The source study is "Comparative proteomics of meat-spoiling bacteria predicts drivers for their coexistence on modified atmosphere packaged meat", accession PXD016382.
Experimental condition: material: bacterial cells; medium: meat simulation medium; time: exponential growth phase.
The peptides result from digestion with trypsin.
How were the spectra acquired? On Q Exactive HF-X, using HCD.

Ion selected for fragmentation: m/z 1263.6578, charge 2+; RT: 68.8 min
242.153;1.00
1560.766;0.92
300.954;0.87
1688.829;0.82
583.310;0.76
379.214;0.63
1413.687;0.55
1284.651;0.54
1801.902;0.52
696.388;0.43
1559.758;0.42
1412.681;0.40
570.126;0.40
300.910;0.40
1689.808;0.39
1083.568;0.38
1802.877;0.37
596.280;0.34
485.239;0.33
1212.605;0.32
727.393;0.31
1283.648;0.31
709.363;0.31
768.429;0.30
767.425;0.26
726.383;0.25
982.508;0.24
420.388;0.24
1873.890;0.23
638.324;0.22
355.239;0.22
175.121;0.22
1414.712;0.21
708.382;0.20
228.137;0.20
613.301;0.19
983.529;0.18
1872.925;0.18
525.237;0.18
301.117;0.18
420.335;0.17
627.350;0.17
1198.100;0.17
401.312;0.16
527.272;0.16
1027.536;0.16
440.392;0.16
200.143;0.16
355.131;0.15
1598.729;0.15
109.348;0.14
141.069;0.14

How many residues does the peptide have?
23 amino acid residues.

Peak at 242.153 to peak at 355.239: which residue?
Measured gap 113.086 versus residue mass 113.084: a match to leucine or isoleucine (L/I).

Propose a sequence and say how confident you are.
LQLNDAALQFEAETSQALGFGFR
Estimated probability: 99%

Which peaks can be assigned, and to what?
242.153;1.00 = b2
1560.766;0.92 = none
300.954;0.87 = none
1688.829;0.82 = none
583.310;0.76 = y5
379.214;0.63 = y3
1413.687;0.55 = y13 M+1
1284.651;0.54 = none
1801.902;0.52 = none
696.388;0.43 = y6
1559.758;0.42 = y14
1412.681;0.40 = y13
570.126;0.40 = none
300.910;0.40 = none
1689.808;0.39 = none
1083.568;0.38 = y10
1802.877;0.37 = none
596.280;0.34 = none
485.239;0.33 = none
1212.605;0.32 = y11
727.393;0.31 = none
1283.648;0.31 = y12
709.363;0.31 = b7-NH3
768.429;0.30 = none
767.425;0.26 = y7
726.383;0.25 = b7
982.508;0.24 = y9
420.388;0.24 = none
1873.890;0.23 = none
638.324;0.22 = b6-NH3
355.239;0.22 = b3
175.121;0.22 = y1
1414.712;0.21 = none
708.382;0.20 = b7-H2O
228.137;0.20 = none
613.301;0.19 = none
983.529;0.18 = none
1872.925;0.18 = none
525.237;0.18 = none
301.117;0.18 = internal-NDA
420.335;0.17 = none
627.350;0.17 = none
1198.100;0.17 = y22-H2O(2+)
401.312;0.16 = none
527.272;0.16 = none
1027.536;0.16 = none
440.392;0.16 = none
200.143;0.16 = none
355.131;0.15 = none
1598.729;0.15 = none
109.348;0.14 = none
141.069;0.14 = none